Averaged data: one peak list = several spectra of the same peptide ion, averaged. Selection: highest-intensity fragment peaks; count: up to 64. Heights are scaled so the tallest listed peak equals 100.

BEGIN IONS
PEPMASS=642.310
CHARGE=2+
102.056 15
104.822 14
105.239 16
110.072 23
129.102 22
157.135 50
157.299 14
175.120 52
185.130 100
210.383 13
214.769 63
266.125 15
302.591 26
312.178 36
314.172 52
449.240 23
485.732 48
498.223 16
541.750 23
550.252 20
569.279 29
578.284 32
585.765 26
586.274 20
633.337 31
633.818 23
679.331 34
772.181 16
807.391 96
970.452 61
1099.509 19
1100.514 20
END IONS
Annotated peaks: 175.120 [y1 +R], 312.178 [y2 +H], 449.240 [y3 +H], 578.284 [y4 +E], 679.331 [y5 +T], 807.391 [y7 +GA], 970.452 [y8 +Y], 485.732 [y8^2], 1099.509 [y9 +E], 550.252 [y9^2], 585.765 [y10^2 +A], 185.130 [b2 +LA], 314.172 [b3 +E], 157.135 [a2], 102.056 [E immonium], 110.072 [H immonium], 586.274 [y10^2 iso1], 1100.514 [y9 iso1]
Putative peptide: LAEYGATEHHR
Probability: 0.99
Mods: none | Formula: C55H82N18O18 | Matched intensity: 69% | Stretches of unproven order: G5-A6

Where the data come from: This one is from Escherichia coli. Spectra were acquired by HCD fragmentation.